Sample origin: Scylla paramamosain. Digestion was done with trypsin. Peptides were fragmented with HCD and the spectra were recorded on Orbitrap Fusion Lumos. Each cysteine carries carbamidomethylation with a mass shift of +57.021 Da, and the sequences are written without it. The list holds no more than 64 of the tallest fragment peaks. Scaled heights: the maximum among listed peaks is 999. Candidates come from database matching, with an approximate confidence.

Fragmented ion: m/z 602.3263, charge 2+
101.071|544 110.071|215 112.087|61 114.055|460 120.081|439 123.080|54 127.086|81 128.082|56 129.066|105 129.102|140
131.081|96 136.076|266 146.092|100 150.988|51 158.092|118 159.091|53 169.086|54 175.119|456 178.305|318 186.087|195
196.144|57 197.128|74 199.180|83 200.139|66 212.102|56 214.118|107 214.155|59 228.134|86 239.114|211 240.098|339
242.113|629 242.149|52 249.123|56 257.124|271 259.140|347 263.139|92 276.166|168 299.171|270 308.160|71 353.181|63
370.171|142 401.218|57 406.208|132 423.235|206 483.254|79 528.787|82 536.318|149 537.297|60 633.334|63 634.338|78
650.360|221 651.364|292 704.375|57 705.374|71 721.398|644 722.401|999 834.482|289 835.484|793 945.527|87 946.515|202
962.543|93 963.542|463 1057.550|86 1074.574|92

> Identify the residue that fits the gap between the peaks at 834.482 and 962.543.
A residue mass of 128.059, that of glutamine (Q), matches the observed gap of 128.061.

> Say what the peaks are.
y1 (175.12), y2 (276.17), y3 (423.24), y4 (536.32), y5 (650.36), y6 (721.40), y7 (834.48), y8 (962.54), b1 (114.06), b2 (242.11), b3 (370.17), b4 (483.25), y1-NH3 (158.09), y2-NH3 (259.14), y3-NH3 (406.21), y5-NH3 (633.33), y6-NH3 (704.38), a2 (214.12), int(LAN) (299.17), imm(Q) (101.07), imm(R-NH3) (112.09), imm(F) (120.08)

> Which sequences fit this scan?
#1 [+42.0106]-AQQLANLFTR: firm